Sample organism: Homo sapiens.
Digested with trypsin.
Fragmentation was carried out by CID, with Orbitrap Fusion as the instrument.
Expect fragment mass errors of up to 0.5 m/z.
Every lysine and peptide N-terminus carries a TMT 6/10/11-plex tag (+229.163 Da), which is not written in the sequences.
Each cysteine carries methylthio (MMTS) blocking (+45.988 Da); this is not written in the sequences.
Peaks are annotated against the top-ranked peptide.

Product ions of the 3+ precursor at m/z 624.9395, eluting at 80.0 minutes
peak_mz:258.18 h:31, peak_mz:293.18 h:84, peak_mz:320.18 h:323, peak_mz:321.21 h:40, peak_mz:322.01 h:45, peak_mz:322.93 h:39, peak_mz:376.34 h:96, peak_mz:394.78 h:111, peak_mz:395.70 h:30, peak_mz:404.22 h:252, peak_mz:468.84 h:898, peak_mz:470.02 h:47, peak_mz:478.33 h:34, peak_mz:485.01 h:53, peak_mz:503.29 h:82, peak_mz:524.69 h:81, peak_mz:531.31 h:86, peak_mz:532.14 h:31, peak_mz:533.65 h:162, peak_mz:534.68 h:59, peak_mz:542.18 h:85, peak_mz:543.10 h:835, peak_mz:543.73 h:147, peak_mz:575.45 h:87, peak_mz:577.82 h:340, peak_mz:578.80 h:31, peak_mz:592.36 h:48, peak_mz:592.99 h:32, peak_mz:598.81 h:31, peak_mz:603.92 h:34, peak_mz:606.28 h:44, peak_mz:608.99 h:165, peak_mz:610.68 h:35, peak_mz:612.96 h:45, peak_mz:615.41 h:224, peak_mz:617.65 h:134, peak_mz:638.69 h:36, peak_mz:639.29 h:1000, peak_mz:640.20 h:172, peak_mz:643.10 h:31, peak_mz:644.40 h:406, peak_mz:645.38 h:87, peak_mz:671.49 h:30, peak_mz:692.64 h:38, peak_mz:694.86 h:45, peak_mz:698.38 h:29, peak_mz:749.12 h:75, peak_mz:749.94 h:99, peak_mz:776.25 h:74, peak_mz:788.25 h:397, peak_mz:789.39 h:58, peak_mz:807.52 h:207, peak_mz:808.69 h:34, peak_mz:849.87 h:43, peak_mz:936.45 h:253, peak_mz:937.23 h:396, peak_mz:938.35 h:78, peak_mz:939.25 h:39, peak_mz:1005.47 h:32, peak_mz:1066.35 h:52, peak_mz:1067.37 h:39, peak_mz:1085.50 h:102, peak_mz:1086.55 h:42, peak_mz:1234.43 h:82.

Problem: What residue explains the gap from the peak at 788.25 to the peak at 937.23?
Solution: The gap amounts to 148.98; the matching residue is cysteine (C) with methylthio (MMTS) blocking at residue mass 149.00.

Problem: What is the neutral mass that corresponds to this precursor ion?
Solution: The neutral mass is 1871.797 Da, from (m/z − 1.00728) × 3.

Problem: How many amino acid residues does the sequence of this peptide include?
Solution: 13 amino acid residues.

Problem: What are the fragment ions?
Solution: 322.01 = y2, 542.18 = y4, 639.29 = y5, 320.18 = y5^2+, 788.25 = y6, 394.78 = y6^2+, 937.23 = y7, 1066.35 = y8, 533.65 = y8^2+, 615.41 = y9^2+, 531.31 = b3, 644.40 = b4, 807.52 = b5, 936.45 = b6, 468.84 = b6^2+, 1085.50 = b7, 543.10 = b7^2+, 1234.43 = b8, 617.65 = b8^2+, 694.86 = b10^2+, 776.25 = b11^2+, 849.87 = b12^2+, 524.69 = y8-H2O^2+, 608.99 = b8-H2O^2+, 404.22 = a2, 503.29 = a3, 532.14 = b3 iso1, 640.20 = y5 iso1, 645.38 = b4 iso1, 808.69 = b5 iso1, 938.35 = y7 iso1, 1067.37 = y8 iso1, 1086.55 = b7 iso1

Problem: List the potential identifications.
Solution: TTVLYECCPGYM(+15.99)R - almost certain

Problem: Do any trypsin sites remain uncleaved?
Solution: No missed cleavages.

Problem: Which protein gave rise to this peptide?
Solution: Periostin (POSTN, Q15063), residues 73 to 85.

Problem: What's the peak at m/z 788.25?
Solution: What appears at m/z 788.25 is y6, namely the last 6 residues (CPGYMR), charge 1+.